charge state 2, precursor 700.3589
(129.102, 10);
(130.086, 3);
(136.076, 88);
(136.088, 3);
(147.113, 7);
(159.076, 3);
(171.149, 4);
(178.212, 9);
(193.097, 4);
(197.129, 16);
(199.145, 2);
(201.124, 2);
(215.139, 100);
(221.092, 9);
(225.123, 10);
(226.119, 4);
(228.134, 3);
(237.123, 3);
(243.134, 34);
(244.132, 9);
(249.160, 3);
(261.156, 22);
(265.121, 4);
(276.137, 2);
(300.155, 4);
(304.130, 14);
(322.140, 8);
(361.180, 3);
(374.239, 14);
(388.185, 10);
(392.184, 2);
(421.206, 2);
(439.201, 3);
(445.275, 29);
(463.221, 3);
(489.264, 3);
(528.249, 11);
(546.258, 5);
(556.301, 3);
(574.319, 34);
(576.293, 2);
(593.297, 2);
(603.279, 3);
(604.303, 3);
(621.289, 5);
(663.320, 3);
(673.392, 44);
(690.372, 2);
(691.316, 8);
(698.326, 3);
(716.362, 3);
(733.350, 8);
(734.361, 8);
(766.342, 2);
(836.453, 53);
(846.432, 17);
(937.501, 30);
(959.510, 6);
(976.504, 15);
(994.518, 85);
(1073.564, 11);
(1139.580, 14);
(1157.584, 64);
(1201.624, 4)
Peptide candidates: {"ELYGTYVEALNK": "confident"}
Mods: none
Formula: C64H98N14O21
Error: +0.1 ppm
Share of listed intensity explained: 81%
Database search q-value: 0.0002
Protein: CCAAT/enhancer-binding protein zeta (LOC113505118, A0A7E5WRN4)
Position in protein: 208-219
Species: Trichoplusia ni
Observed mass: 1398.703 Da
Peak annotations: 129.102 (y1-H2O+) | 130.086 (y1-NH3+) | 136.076 (imm Y) | 147.113 (y1+) | 159.076 (int. GT) | 193.097 (int. YG-CO) | 215.139 (a2+) | 221.092 (int. YG) | 225.123 (b2-H2O+) | 228.134 (int. LN) | 237.123 (int. TY-CO) | 243.134 (b2+) | 244.132 (y2-NH3+) | 261.156 (y2+) | 265.121 (int. TY) | 300.155 (int. VEA) | 304.130 (int. YGT-H2O) | 322.140 (int. YGT) | 374.239 (y3+) | 388.185 (b3-H2O+) | 392.184 (int. YVE) | 421.206 (int. GTYV) | 445.275 (y4+) | 463.221 (b4+) | 546.258 (b5-H2O+) | 574.319 (y5+) | 673.392 (y6+) | 836.453 (y7+) | 937.501 (y8+) | 976.504 (y9-H2O+) | 994.518 (y9+) | 1157.584 (y10+)

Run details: Species in the dataset: Spodoptera frugiperda and Trichoplusia ni. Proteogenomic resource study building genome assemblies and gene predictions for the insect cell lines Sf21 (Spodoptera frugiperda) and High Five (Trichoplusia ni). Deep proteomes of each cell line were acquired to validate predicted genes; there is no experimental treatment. Recorded for this sample: strain: High Five; material: cells; extract: tryptic peptides, high pH reversed-phase prefractionated; method: MaxQuant Andromeda peak list, HCD FTMS. Proteins were cut into peptides with trypsin. Processing: isotope clusters collapsed and converted to charge 1; other peaks left as measured.